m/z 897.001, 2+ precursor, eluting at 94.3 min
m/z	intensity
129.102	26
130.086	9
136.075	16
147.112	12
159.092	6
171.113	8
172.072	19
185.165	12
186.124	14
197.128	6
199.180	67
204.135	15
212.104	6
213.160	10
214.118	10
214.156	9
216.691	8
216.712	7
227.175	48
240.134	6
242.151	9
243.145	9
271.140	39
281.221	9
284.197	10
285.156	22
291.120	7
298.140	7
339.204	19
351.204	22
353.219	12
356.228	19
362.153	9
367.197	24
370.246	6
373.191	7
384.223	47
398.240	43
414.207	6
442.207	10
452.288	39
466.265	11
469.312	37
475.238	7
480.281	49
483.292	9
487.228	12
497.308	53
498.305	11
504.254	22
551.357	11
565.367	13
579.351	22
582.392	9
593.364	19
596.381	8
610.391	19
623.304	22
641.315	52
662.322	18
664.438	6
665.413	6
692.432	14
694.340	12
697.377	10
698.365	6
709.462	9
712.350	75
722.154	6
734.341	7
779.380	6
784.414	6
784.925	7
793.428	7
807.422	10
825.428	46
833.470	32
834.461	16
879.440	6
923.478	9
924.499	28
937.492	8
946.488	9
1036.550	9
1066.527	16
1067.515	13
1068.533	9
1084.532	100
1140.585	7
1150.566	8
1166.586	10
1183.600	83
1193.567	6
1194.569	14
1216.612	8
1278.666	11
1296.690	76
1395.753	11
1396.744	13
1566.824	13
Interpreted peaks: y1 = 147.112, y2 = 204.135, y3 = 351.204, y4 = 504.254, y5 = 641.315, y6 = 712.350, y7 = 825.428, y8 = 924.499, y9 = 1084.532, y10 = 1183.600, y11 = 1296.690, y12 = 1395.753, y14 = 1566.824, b2 = 227.175, b3 = 284.197, b4 = 398.240, b5 = 497.308, b6 = 610.391, b7 = 709.462, y1-H2O = 129.102, y1-NH3 = 130.086, y2-H2O = 186.124, y4-NH3 = 487.228, y9-NH3 = 1067.515, y10-NH3 = 1166.586, b5-NH3 = 480.281, b6-NH3 = 593.364, b7-NH3 = 692.432, a2 = 199.180, a4 = 370.246, a5 = 469.312, a6 = 582.392, int(LG) = 171.113, int(GN) = 172.072, int(VL-CO) = 185.165, int(VL) = 213.160, int(NV) = 214.118, int(GNV) = 271.140, int(LGN) = 285.156, int(HH(ox)) = 291.120, int(LVC(cam)) = 373.191, int(LGNV) = 384.223, int(LAHH(ox)) = 475.238, y12 13C = 1396.744
Best candidate: LLGNVLVC(cam)VLAHH(ox)FGK, probability 0.70

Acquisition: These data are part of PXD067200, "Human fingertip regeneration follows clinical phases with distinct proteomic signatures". This sample is of Homo sapiens origin. Protease: trypsin. These spectra were measured on Q Exactive HF.